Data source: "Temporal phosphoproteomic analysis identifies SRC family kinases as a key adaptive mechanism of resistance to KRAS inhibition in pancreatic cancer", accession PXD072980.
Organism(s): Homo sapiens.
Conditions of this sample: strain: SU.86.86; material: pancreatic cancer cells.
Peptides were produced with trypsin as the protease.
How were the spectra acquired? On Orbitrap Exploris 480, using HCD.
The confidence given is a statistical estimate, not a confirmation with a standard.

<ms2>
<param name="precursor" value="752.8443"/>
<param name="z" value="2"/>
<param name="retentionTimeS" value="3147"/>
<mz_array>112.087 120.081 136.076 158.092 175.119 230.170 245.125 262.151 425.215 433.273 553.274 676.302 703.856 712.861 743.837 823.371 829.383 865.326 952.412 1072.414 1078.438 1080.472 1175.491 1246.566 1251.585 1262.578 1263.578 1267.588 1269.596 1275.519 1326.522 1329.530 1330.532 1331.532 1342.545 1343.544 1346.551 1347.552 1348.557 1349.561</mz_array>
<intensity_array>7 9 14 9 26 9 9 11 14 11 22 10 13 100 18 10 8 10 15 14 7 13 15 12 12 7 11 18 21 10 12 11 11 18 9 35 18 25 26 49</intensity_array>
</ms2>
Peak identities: 112.087 is immonium R-NH3; 120.081 is immonium F; 136.076 is immonium Y; 158.092 is y1-NH3; 175.119 is y1; 245.125 is y2-NH3; 262.151 is y2; 425.215 is y3; 433.273 is b1; 553.274 is y4; 676.302 is b2; 703.856 is precursor-H3PO4²⁺; 743.837 is precursor-H2O²⁺; 823.371 is b3; 829.383 is y6; 952.412 is b4; 1072.414 is y7; 1080.472 is b5
Match: [TMTpro]-QY[Phospho]FEQYSR (99%)
Modifications: a TMTpro tag on the N-terminus and phosphorylation on Y2
Monoisotopic mass: 1503.6720 Da
Mass error: +1.4 ppm
Explained intensity: 34%
Bond coverage: 7 of 7
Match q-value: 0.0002
Precursor neutral mass: 1503.674 Da